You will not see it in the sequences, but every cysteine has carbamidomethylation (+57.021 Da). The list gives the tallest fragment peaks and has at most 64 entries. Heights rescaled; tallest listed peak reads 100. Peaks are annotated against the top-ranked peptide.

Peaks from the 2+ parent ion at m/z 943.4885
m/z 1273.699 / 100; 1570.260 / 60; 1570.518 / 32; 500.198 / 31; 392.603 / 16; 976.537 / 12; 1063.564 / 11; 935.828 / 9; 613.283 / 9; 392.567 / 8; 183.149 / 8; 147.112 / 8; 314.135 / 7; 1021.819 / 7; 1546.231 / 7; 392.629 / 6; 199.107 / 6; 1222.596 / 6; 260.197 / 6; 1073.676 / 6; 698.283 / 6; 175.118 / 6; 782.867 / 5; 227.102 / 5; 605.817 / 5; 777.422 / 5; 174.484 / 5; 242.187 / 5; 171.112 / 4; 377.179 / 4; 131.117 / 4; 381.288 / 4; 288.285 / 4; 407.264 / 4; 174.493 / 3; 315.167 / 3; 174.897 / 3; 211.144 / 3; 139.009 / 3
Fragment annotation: 1273.699 y11 | 500.198 int. PTDAD | 976.537 y8 | 1063.564 y9 | 613.283 b6 | 183.149 a2 | 147.112 y1 | 314.135 int. PTD | 260.197 y2 | 242.187 y2-H2O | 407.264 y3 | 211.144 b2
Hits: {"IPTDADPISPETELFIK": "90%"}
PTMs: none
Molecular formula: C86H136N18O29
Monoisotopic mass: 1884.9721 Da
Precursor error: -5.1 ppm
Share of listed intensity explained: 47%
Bond coverage: 7 of 16
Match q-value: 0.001
Precursor neutral mass: 1884.962 Da

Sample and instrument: Taxonomy: Schistosoma mansoni. Sample conditions: material: esophageal fragment of adult worm; time: adult, 45 days after mouse infection. Enzymatic digestion was performed using trypsin. Note that the instrument was Q Exactive HF.